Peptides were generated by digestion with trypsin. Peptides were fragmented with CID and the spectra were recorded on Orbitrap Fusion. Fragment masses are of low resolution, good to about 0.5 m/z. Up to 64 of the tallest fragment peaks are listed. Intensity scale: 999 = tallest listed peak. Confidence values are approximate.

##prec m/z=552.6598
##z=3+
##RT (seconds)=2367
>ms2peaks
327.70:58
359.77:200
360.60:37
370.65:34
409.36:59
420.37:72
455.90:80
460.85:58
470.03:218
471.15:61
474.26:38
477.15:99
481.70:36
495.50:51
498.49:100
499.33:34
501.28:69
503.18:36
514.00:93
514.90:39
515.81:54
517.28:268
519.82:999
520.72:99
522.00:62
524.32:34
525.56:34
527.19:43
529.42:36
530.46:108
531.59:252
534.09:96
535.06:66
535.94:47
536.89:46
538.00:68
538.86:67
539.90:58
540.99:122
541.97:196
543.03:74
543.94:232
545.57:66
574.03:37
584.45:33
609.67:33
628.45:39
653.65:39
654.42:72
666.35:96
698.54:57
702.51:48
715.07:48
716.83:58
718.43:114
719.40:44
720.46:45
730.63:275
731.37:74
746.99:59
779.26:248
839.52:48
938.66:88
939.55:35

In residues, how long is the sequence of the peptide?
A total of 15 residues.

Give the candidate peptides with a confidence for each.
{"VPGFRPGKVPM[+15.9949]SVIR": "99%"}

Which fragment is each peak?
474.26: y(4)+, 718.43: y(6)+, 359.77: y(6)++, 409.36: y(7)++, 628.45: y(11)++, 730.63: y(13)++, 779.26: y(14)++, 519.82: y(14)+++, 654.42: b(6)+, 839.52: b(8)+, 938.66: b(9)+, 470.03: b(9)++, 719.40: y(6)+ iso1, 939.55: b(9)+ iso1